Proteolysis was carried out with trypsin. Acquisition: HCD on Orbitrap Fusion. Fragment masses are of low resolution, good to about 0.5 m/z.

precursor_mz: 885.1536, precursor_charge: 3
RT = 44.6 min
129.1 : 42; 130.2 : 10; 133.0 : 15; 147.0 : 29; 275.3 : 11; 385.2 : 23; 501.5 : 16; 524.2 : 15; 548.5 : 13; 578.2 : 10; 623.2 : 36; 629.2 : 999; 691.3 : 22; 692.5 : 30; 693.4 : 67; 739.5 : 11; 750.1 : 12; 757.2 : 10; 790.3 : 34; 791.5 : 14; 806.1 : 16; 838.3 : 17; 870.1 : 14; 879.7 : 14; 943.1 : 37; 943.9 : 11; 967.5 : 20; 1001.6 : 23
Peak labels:
629.2  b6
693.4  y13²⁺
129.1  y1-H2O
623.2  y18³⁺
147.0  y1
385.2  b4-NH3
Best hit: GDNDNLSALAAILAGADKLLLLTDQK
Certainty: very likely, 90%
Lower-ranked matches: none found
PTMs: none | Monoisotopic mass: 2652.4334 Da | Mass error: +2.1 ppm | Explained intensity: 76% | Backbone bonds with an ion: 4 of 25 | Termini: one end was not made by the enzyme